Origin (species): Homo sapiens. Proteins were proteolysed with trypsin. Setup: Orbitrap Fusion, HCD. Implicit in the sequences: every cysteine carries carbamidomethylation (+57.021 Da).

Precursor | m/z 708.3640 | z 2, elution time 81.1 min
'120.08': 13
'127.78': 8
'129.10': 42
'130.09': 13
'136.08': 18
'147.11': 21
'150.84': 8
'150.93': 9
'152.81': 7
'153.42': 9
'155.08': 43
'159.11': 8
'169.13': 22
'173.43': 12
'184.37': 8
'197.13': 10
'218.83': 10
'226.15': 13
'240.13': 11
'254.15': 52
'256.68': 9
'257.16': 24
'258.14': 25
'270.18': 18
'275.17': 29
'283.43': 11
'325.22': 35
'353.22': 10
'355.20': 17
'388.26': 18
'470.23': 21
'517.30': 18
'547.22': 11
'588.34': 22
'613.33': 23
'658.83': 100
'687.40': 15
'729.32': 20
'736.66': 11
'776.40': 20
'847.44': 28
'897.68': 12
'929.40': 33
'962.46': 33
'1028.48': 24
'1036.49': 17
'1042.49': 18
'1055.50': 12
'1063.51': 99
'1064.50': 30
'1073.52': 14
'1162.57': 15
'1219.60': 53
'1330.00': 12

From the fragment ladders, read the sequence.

Precursor m/z 708.3640 at 2+ works out to 1414.713 Da neutral mass.

y ladder, read from the C-terminal end, beginning with water plus a proton (19.018):
y1 147.11: +128.09 = K
y2 275.17: +128.06 = Q
y3 388.26: +113.09 = L/I
y4 517.30: +129.04 = E
y5 588.34: +71.04 = A
y6 687.40: +99.06 = V
y7 847.44: +160.04 = C(+57.02)
y8 962.46: +115.02 = D
y9 1063.51: +101.05 = T
y10 1162.57: +99.06 = V
y11 1219.60: +57.03 = G
Intact peptide (MH+) less the final y ion: 196.12 = possibly P + V

Reading from the N-terminal end, the b series starts at a proton (1.007):
b2 197.13: +196.12 = possibly P + V
b3 254.15: +57.02 = G
b4 353.22: +99.07 = V
b? 729.32: +376.10 = a gap of unknown composition
b? 1028.48: +299.16 = possibly L/I + W
Taking water and the last b ion from MH+ leaves 369.23 = a gap of unknown composition

Reading, N- to C-terminus: [196.12]GVTDCVAELQK (unresolved stretches are given as masses). Leu and Ile weigh the same, so both are written L.

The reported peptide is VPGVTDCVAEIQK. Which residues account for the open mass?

- VP: calculated 196.121, observed 196.12
The peptide's calculated mass is 1414.713 Da.

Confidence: firm, 99%
Peak labels: y1-H2O+ = 129.10; y1-NH3+ = 130.09; y1+ = 147.11; internal PG = 155.08; a2+ = 169.13; b2+ = 197.13; a3+ = 226.15; b3+ = 254.15; y2-H2O+ = 257.16; y2-NH3+ = 258.14; y2+ = 275.17; a4+ = 325.22; b4+ = 353.22; internal PGVT = 355.20; y3+ = 388.26; internal PGVTD = 470.23; y4+ = 517.30; y5+ = 588.34; y12++ = 658.83; y6+ = 687.40; b7+ = 729.32; y7+ = 847.44; y8+ = 962.46; b10+ = 1028.48; y9+ = 1063.51; y10+ = 1162.57; y11+ = 1219.60